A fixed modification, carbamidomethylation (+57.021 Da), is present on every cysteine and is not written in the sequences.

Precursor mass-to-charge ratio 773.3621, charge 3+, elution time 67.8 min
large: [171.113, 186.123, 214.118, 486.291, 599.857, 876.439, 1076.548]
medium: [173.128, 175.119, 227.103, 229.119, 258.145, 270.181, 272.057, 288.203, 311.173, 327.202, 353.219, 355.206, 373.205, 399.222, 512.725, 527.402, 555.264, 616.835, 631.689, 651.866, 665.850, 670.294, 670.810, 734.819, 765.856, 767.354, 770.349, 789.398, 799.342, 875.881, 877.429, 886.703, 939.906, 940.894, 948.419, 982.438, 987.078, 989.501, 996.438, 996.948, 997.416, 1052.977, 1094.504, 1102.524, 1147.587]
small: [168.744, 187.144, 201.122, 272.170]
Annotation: 355.206 is y3 +HAK; 939.906 is y16^2; 996.438 is y17^2 +I; 1052.977 is y18^2 +I; 1102.524 is y19^2 +V; 214.118 is b2 +NV; 327.202 is b3 +I; 875.881 is b15^2; 982.438 is b17^2 +VN; 201.122 is y2-17; 186.123 is a2; 767.354 is prec-18^3; 996.948 is y17^2 13C
Shortlist:
- NVIIWGNHSSTQYPDVNHAK with a potassium ion in place of a proton (+37.956 Da) (unlocalised), low, 40%
- other, low, 60%

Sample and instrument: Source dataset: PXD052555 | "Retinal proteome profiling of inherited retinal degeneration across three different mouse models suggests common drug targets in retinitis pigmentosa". Source species: Mus musculus. Frozen retinas ground in liquid nitrogen, lysed in SDC buffer, reduced with TCEP, alkylated with chloroacetamide, digested with Lys-C and trypsin, desalted on C18; label-free DDA LC-MS/MS on Q Exactive, MaxQuant/MaxLFQ quantification. Experimental condition: material: retina; genotype: wild type; health: healthy; time: postnatal day 38; setting: dark rearing to postnatal day 28, then cyclic light rearing for 9 days; sex: female. Enzyme: trypsin. Instrument: Q Exactive; fragmentation: HCD.